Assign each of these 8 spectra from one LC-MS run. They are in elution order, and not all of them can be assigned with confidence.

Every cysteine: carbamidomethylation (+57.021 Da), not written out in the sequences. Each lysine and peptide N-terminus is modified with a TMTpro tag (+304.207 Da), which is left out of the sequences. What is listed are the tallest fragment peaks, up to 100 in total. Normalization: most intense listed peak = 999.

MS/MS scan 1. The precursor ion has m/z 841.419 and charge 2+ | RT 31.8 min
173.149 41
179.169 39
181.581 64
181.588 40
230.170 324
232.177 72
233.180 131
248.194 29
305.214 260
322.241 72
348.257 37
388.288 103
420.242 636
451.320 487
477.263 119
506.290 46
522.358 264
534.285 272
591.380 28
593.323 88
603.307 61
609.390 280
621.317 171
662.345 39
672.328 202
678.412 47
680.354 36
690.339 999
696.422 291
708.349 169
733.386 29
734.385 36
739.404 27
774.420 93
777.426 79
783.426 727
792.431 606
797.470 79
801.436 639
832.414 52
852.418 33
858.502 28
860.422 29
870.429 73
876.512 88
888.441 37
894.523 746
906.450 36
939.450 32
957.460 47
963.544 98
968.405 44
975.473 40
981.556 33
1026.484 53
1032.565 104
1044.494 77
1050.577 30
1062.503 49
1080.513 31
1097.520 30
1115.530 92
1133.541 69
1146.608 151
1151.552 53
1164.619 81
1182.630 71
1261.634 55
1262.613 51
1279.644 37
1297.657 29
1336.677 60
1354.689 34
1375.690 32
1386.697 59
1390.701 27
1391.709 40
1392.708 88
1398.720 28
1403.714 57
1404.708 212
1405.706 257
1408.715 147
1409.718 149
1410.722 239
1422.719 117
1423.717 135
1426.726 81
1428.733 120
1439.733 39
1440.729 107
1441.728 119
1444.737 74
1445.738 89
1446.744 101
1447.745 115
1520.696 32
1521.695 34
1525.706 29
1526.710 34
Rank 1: DGGSS(+79.97)PTSSAK
Certainty: very likely, 95%
Modifications: phosphorylation on S5
Backbone bonds with an ion: 10 of 10
Organism: Plasmodium falciparum
Annotation: 305.214 = intact tag | 420.242 = b1 | 451.320 = y1 | 477.263 = b2 | 506.290 = a3 | 522.358 = y2 | 534.285 = b3 | 591.380 = y3-H2O | 593.323 = a4 | 603.307 = b4-H2O | 609.390 = y3 | 621.317 = b4 | 678.412 = y4-H2O | 690.339 = b5-H3PO4 | 696.422 = y4 | 792.431 = precursor-H3PO4(2+) | 797.470 = y5 | 832.414 = precursor-H2O(2+) | 876.512 = y6-H2O | 888.441 = b7-H3PO4 | 894.523 = y6 | 963.544 = y7-H3PO4 | 968.405 = b7-H2O | 975.473 = b8-H3PO4 | 1044.494 = y7-NH3 | 1050.577 = y8-H3PO4 | 1062.503 = b9-H3PO4 | 1133.541 = b10-H3PO4 | 1164.619 = y10-H3PO4

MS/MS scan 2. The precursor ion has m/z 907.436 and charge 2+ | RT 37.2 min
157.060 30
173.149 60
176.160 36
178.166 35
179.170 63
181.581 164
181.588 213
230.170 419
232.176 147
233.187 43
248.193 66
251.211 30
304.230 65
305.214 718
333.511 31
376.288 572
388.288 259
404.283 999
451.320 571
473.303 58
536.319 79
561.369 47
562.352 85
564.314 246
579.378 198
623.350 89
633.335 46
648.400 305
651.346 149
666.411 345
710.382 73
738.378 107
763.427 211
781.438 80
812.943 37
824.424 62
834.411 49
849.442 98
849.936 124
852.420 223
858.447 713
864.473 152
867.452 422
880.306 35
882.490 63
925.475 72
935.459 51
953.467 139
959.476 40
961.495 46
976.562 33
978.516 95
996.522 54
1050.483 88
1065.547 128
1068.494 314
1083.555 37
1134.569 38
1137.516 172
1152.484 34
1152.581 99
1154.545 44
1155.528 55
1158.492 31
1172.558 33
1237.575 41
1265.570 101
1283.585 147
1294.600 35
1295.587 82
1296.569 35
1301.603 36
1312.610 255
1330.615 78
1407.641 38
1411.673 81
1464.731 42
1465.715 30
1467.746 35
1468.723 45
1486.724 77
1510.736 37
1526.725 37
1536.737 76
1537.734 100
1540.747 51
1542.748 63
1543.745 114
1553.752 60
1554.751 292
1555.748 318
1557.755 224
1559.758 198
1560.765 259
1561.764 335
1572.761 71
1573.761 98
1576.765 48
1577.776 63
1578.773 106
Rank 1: VCSSNTDS(+79.97)QK
Certainty: very likely, 95%
Modifications: phosphorylation on S8
Backbone bonds with an ion: 9 of 9
Organism: Plasmodium falciparum
Annotation: 305.214 = intact tag | 376.288 = a1 | 404.283 = b1 | 451.320 = y1 | 536.319 = a2 | 561.369 = y2-H2O | 562.352 = y2-NH3 | 564.314 = b2 | 579.378 = y2 | 623.350 = a3 | 633.335 = b3-H2O | 648.400 = y3-H3PO4 | 651.346 = b3 | 710.382 = a4 | 738.378 = b4 | 763.427 = y4-H3PO4 | 824.424 = a5 | 834.411 = b5-H2O | 852.420 = b5 | 858.447 = precursor-H3PO4(2+) | 864.473 = y5-H3PO4 | 925.475 = a6 | 935.459 = b6-H2O | 953.467 = b6 | 978.516 = y6-H3PO4 | 1050.483 = b7-H2O | 1065.547 = y7-H3PO4 | 1068.494 = b7 | 1137.516 = b8-H3PO4 | 1152.581 = y8-H3PO4 | 1265.570 = b9-H3PO4 | 1312.610 = y9-H3PO4

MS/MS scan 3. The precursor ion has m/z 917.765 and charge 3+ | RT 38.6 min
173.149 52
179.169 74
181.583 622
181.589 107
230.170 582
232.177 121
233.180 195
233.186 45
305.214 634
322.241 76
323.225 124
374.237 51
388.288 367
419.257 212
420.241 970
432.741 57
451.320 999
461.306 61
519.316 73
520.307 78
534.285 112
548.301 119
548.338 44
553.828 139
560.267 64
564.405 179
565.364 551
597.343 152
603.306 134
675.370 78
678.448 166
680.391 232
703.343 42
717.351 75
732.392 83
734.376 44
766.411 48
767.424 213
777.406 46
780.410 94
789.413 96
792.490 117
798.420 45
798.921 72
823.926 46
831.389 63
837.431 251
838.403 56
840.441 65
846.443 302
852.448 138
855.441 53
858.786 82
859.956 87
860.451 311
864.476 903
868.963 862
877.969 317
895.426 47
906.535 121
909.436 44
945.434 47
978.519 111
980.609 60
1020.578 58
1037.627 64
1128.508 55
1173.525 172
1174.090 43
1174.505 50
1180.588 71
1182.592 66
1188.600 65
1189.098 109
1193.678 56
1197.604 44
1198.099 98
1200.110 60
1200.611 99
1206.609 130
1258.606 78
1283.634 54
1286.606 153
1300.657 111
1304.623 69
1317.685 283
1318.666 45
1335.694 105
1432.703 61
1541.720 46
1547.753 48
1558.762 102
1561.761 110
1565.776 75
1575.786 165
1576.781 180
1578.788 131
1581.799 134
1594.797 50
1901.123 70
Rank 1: NEKGS(+79.97)SSS(+79.97)NNNPSDNK
Certainty: toss-up, 50%
Alternative assignments: NEKGS(+79.97)SS(+79.97)SNNNPSDNK, toss-up, 45%
Too few site-determining ions to place the modification firmly.
Organism: Plasmodium falciparum
Annotation (best match): 305.214 = intact tag | 419.257 = b1 | 432.741 = y5(2+) | 451.320 = y1 | 519.316 = b4(2+) | 520.307 = a2 | 548.301 = b2 | 548.338 = y2-NH3 | 553.828 = b5-H3PO4(2+) | 565.364 = y2 | 597.343 = b6-H3PO4(2+) | 680.391 = y3 | 767.424 = y4 | 838.403 = b10-H3PO4(2+) | 864.476 = y5 | 895.426 = b11-H3PO4(2+) | 978.519 = y6 | 980.609 = b3 | 1037.627 = b4 | 1188.600 = y8-H2O | 1193.678 = b6-H3PO4 | 1206.609 = y8 | 1561.761 = b9-H3PO4

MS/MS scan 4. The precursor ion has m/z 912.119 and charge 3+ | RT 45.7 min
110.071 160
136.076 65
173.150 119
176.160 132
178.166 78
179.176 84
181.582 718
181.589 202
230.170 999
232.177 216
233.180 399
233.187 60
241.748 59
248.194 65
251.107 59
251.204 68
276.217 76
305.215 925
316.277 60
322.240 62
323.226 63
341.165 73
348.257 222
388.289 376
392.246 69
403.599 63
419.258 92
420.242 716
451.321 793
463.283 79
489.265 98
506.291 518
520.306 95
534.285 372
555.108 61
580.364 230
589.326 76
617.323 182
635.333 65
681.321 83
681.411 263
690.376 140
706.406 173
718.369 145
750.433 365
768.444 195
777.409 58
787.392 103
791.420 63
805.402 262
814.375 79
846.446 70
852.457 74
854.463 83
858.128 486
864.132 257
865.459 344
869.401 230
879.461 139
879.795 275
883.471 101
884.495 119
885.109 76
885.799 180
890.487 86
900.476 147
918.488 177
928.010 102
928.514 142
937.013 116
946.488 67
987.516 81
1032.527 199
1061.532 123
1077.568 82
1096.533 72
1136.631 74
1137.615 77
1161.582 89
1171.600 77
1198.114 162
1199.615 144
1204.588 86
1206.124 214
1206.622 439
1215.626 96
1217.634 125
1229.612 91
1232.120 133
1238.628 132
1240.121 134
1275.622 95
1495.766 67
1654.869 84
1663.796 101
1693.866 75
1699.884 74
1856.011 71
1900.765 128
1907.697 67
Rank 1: DNM(+15.99)TSINENKDS(+79.97)TEK
Certainty: very likely, 90%
Modifications: oxidation on M3 and phosphorylation on S12
Backbone bonds with an ion: 8 of 14
Organism: Plasmodium falciparum
Annotation: 305.215 = intact tag | 392.246 = a1 | 420.242 = b1 | 451.321 = y1 | 506.291 = a2 | 534.285 = b2 | 580.364 = y2 | 617.323 = b3-CH4SO | 681.321 = b3 | 681.411 = y3 | 706.406 = y7-H3PO4(2+) | 718.369 = b4-CH4SO | 750.433 = y4-H3PO4 | 791.420 = internal ENKD | 805.402 = b5-CH4SO | 865.459 = y5-H3PO4 | 869.401 = b5 | 879.461 = precursor-H3PO4(3+) | 879.795 = precursor-H3PO4(3+) iso1 | 884.495 = y10-H3PO4(2+) | 918.488 = b6-CH4SO | 928.010 = y11-H3PO4(2+) | 928.514 = y11-H3PO4(2+) iso1 | 1032.527 = b7-CH4SO | 1096.533 = b7 | 1275.622 = b9-CH4SO

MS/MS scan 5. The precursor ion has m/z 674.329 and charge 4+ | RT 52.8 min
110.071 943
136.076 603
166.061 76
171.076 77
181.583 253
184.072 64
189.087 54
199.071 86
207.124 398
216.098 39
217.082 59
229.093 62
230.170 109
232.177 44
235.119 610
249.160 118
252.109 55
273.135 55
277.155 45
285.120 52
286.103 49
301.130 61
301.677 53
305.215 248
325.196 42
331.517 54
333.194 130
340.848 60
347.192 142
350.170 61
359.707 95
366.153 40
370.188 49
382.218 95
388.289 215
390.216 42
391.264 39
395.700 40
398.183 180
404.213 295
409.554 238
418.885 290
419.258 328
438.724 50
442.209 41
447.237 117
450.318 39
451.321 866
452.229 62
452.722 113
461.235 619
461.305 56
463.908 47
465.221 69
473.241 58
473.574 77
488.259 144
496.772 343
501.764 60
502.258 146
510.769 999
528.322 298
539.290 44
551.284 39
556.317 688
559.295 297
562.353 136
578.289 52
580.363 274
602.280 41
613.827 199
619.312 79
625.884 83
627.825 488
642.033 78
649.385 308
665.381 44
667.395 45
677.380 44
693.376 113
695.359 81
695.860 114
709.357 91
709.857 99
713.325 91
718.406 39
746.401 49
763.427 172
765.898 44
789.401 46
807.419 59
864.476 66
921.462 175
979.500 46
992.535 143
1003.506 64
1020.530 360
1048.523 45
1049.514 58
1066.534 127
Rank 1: NHHNNVPHYISDTNS(+79.97)EK
Certainty: near certain, 98%
Modifications: phosphorylation on S15
Backbone bonds with an ion: 13 of 16
Organism: Plasmodium falciparum
Annotation: 110.071 = imm(H) | 136.076 = imm(Y) | 189.087 = internal DT-CO | 199.071 = internal DT-H2O | 207.124 = internal PH-CO | 216.098 = internal TN | 217.082 = internal DT | 229.093 = internal NN | 235.119 = internal PH | 249.160 = internal YI-CO | 252.109 = internal HN | 273.135 = internal HY-CO | 277.155 = internal YI | 301.130 = internal HY | 305.215 = intact tag | 325.196 = y3-H3PO4(2+) | 340.848 = b6(3+) | 347.192 = b3(2+) | 366.153 = internal HNN | 382.218 = y4-H3PO4(2+) | 391.264 = a1 | 395.700 = b4-NH3(2+) | 398.183 = internal PHY | 404.213 = b4(2+) | 418.885 = b8(3+) | 419.258 = b1 | 451.321 = y1 | 452.229 = b5-H2O(2+) | 452.722 = b5-NH3(2+) | 461.235 = b5(2+) | 465.221 = internal HNNV | 473.241 = b9(3+) | 473.574 = b9(3+) iso1 | 501.764 = b6-H2O(2+) | 502.258 = b6-NH3(2+) | 510.769 = b6(2+) | 528.322 = a2 | 539.290 = b2-NH3 | 556.317 = b2 | 559.295 = b7(2+) | 562.353 = y2-H2O | 578.289 = b12(3+) | 580.363 = y2 | 619.312 = b8-NH3(2+) | 627.825 = b8(2+) | 649.385 = y3-H3PO4 | 665.381 = a3 | 693.376 = b3 | 709.357 = b9(2+) | 709.857 = b9(2+) iso1 | 713.325 = internal PHYISD | 763.427 = y4-H3PO4 | 765.898 = b10(2+) | 789.401 = b4-H2O | 807.419 = b4 | 864.476 = y5-H3PO4 | 921.462 = b5 | 979.500 = y6-H3PO4 | 992.535 = a6 | 1003.506 = b6-NH3 | 1020.530 = b6 | 1066.534 = y7-H3PO4

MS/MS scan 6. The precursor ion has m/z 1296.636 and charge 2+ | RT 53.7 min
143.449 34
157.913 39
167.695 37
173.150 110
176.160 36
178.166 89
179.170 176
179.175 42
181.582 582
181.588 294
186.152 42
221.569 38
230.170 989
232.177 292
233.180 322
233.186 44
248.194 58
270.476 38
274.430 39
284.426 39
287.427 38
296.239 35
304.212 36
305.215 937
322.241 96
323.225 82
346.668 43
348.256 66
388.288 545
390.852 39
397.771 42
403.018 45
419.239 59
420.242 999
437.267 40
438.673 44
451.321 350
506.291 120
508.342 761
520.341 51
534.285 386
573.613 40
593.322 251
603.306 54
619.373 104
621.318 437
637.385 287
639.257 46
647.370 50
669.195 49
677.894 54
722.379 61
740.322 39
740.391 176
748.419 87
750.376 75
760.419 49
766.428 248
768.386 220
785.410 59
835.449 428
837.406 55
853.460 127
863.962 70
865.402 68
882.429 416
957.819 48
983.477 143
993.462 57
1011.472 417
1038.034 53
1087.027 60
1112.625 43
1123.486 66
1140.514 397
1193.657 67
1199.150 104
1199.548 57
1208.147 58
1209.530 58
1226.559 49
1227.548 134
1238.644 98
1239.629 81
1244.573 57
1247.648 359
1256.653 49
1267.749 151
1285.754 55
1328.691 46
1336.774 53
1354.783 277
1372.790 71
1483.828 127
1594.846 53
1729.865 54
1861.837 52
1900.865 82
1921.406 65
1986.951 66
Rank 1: DNSFNEESKS(+79.97)EEGK
Certainty: toss-up, 55%
Alternative assignments: DNSFNEES(+79.97)KSEEGK, toss-up, 40%
Too few site-determining ions to place the modification firmly.
Organism: Plasmodium falciparum
Annotation (best match): 305.215 = intact tag | 420.242 = b1 | 451.321 = y1 | 506.291 = a2 | 508.342 = y2 | 520.341 = internal SK | 534.285 = b2 | 593.322 = a3 | 603.306 = b3-H2O | 619.373 = y3-H2O | 621.318 = b3 | 637.385 = y3 | 677.894 = y7-H3PO4(2+) | 740.391 = a4 | 748.419 = y4-H2O | 750.376 = b4-H2O | 766.428 = y4 | 768.386 = b4 | 835.449 = y5-H3PO4 | 863.962 = y10-H3PO4(2+) | 865.402 = b5-NH3 | 882.429 = b5 | 983.477 = a6 | 993.462 = b6-H2O | 1011.472 = b6 | 1038.034 = y13-H3PO4(2+) | 1087.027 = y13(2+) | 1123.486 = b7-NH3 | 1140.514 = b7 | 1199.548 = a8 | 1209.530 = b8-H2O | 1227.548 = b8 | 1247.648 = precursor-H3PO4(2+) | 1267.749 = y6-H3PO4 | 1354.783 = y7-H3PO4 | 1483.828 = y8-H3PO4 | 1986.951 = b12-H3PO4

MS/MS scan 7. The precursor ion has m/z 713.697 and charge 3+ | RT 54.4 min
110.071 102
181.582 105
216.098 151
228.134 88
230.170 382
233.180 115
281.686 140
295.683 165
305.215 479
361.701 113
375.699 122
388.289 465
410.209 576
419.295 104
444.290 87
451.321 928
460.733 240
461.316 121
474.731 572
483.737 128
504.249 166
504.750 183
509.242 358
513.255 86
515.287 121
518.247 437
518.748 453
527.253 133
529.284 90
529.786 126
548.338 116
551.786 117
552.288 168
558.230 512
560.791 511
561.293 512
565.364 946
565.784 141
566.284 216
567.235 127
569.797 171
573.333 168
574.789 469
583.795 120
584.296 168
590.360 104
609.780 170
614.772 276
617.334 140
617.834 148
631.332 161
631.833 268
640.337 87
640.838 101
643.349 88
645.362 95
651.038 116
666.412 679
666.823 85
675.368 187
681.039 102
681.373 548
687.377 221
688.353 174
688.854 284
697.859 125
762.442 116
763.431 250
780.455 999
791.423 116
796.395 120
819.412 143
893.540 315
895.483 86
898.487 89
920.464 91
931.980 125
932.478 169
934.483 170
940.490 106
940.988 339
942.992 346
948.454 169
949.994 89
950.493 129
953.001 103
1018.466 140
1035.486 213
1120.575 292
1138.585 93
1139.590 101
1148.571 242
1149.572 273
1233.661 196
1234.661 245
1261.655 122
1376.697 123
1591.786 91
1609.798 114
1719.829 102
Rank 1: RECS(+79.97)ESLINTNK
Certainty: near certain, 98%
Modifications: phosphorylation on S4
Backbone bonds with an ion: 9 of 11
Organism: Plasmodium falciparum
Annotation: 216.098 = internal NT | 228.134 = internal IN | 295.683 = b2(2+) | 305.215 = intact tag | 375.699 = b3(2+) | 410.209 = b4-H3PO4(2+) | 451.321 = y1 | 461.316 = b1 | 474.731 = b5-H3PO4(2+) | 518.247 = b6-H3PO4(2+) | 518.748 = b6-H3PO4(2+) iso1 | 548.338 = y2-NH3 | 558.230 = b6-H2O(2+) | 565.364 = y2 | 567.235 = b6(2+) | 573.333 = b2-NH3 | 574.789 = b7-H3PO4(2+) | 590.360 = b2 | 614.772 = b7-H2O(2+) | 631.332 = b8-H3PO4(2+) | 666.412 = y3 | 681.039 = precursor-H3PO4(3+) | 688.353 = b9-H3PO4(2+) | 688.854 = b9-H3PO4(2+) iso1 | 762.442 = y4-H2O | 763.431 = y4-NH3 | 780.455 = y4 | 819.412 = b4-H3PO4 | 893.540 = y5 | 948.454 = b5-H3PO4 | 1035.486 = b6-H3PO4 | 1148.571 = b7-H3PO4 | 1149.572 = b7-H3PO4 iso1 | 1261.655 = b8-H3PO4

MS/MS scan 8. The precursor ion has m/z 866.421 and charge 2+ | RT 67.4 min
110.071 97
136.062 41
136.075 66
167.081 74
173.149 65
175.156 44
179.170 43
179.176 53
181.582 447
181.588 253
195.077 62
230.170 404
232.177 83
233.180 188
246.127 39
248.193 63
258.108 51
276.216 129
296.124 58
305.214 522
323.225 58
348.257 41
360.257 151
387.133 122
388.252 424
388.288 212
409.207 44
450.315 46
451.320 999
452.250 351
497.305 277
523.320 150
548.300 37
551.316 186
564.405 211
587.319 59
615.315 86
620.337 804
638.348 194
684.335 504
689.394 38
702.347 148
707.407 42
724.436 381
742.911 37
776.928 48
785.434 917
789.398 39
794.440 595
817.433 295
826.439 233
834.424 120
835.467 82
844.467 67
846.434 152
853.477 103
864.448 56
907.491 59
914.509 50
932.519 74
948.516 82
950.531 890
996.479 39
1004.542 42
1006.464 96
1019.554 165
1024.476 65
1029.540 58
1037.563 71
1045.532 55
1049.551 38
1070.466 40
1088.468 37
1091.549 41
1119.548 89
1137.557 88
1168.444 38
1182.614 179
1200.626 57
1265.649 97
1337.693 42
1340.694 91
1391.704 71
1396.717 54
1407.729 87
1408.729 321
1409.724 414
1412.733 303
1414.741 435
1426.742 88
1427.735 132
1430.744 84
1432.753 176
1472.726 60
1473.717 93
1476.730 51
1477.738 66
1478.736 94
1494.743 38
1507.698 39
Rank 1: M(+15.99)YS(+79.97)PECIK
Certainty: near certain, 99%
Modifications: oxidation on M1 and phosphorylation on S3
Backbone bonds with an ion: 7 of 7
Organism: Plasmodium falciparum
Annotation: 136.075 = imm(Y) | 305.214 = intact tag | 387.133 = internal PEC | 451.320 = y1 | 452.250 = b1 | 551.316 = b2-CH4SO | 564.405 = y2 | 587.319 = a2 | 615.315 = b2 | 684.335 = b3-H3PO4 | 707.407 = y3-NH3 | 724.436 = y3 | 817.433 = precursor-H3PO4(2+) | 834.424 = precursor-CH4SO(2+) | 835.467 = y4-H2O | 853.477 = y4 | 932.519 = y5-H2O | 950.531 = y5 | 1019.554 = y6-H3PO4 | 1070.466 = b6-H3PO4 | 1168.444 = b6 | 1182.614 = y7-H3PO4

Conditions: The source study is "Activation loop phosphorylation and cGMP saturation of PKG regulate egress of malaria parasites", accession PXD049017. Sample origin: Plasmodium falciparum 3D7. The study examines how stimulation loop phosphorylation (T695) and cGMP binding regulate the Plasmodium falciparum cGMP-dependent protein kinase PKG during egress. Schizonts from a PKG-GFP control line and rapamycin-treated T695A and T695E mutant lines were synchronised with compound 2, released for 15 minutes, and profiled by TMTpro 18-plex phosphoproteomics. All conditions are mixed in each run. Recorded for this sample: strain: 3D7; material: schizonts; treatment: compound 2 for 2 h then washout for 15 min; extract: phosphopeptides (SMOAC TiO2 and Fe-NTA), high pH reversed-phase fraction; tmt mix: PKG-GFP control, pkg T695A and pkg T695E lines (rapamycin treated), 3 biological x 2 technical replicates; fraction: 4. Digestion was done with trypsin. Acquisition: HCD on Orbitrap Eclipse.